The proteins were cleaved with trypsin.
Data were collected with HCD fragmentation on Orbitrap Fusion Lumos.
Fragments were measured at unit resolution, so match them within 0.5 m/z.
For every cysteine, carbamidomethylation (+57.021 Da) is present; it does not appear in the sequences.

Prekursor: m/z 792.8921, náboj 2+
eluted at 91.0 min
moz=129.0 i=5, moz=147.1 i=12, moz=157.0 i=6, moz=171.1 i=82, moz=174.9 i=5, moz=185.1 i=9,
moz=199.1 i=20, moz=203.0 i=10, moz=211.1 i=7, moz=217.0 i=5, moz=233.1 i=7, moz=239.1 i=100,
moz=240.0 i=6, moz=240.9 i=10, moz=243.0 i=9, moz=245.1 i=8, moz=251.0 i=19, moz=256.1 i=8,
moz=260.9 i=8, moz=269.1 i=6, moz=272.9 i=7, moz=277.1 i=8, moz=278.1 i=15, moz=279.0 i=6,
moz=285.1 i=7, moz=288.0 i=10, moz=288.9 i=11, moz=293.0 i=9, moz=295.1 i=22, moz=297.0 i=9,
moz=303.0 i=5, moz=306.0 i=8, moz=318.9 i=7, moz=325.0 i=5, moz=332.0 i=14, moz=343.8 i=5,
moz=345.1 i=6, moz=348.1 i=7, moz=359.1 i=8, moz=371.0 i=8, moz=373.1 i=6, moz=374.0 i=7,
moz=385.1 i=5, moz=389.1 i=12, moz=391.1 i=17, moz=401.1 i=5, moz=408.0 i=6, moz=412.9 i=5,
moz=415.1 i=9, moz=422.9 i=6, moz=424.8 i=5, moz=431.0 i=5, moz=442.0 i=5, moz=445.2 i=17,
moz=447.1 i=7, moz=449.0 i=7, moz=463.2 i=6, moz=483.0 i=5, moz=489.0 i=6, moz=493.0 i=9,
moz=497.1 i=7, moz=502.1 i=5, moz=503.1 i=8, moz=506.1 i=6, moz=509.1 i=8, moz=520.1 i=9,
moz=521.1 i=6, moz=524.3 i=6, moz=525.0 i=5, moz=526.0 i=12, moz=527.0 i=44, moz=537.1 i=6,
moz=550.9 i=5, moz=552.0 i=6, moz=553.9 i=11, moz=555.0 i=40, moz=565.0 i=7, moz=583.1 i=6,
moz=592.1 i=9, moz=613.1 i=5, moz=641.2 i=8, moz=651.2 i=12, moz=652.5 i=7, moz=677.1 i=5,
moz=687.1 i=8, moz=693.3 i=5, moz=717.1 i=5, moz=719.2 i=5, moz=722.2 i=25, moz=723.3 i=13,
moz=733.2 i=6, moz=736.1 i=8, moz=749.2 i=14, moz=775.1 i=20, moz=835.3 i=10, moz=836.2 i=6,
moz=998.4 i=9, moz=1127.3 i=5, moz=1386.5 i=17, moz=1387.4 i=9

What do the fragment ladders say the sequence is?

The precursor ion (m/z 792.8921, charge 2+) has a neutral mass of 1583.770 Da.

y-ion ladder, read starting at the C-terminus, from H2O plus a proton (19.018):
y1 147.1: +128.1 = K/Q
y2 278.1: +131.0 = M
y3 391.1: +113.0 = L/I
y4 520.1: +129.0 = E
y5 651.2: +131.1 = M
y6 722.2: +71.0 = A
y7 835.3: +113.1 = L/I
y8 998.4: +163.1 = Y
y(n) 1386.5: +388.1 = a gap, left open
Step from the last y ion to MH+: 198.3 = a gap (could be P + T, or V + V, in either order)

In the b series, reading runs from the N-terminus and begins at a proton (1.007):
b2 199.1: +198.1 = a gap (could be P + T, or V + V, in either order)
b3 256.1: +57.0 = G

Joining the ladders at b 256.1 and y 998.4: 331.3 = a gap, left open

These steps get as far as [198.1 Da]G[331.3 Da]YLAMELM(K/Q), leaving the gaps open. Read L as L or I.

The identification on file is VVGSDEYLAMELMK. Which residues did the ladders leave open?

- VV: calculated 198.137, observed 198.1
- SDE: calculated 331.102, observed 331.3
Peptide mass: 1583.758 Da (calculated).

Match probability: 0.99
Fragment assignments: b3-NH3 = 239.1, a2 = 171.1, y6 = 722.2, b2 = 199.1, y12 = 1386.5, y3 = 391.1, y2 = 278.1, y6 M+1 = 723.3, y1 = 147.1, y5 = 651.2, y7 = 835.3, y4 = 520.1, y12 M+1 = 1387.4, y8 = 998.4, y4-NH3 = 503.1, b3 = 256.1, y2-NH3 = 260.9, y3-NH3 = 374.0, y7 M+1 = 836.2, y3-H2O = 373.1, y1-H2O = 129.0, b4-H2O = 325.0, y4-H2O = 502.1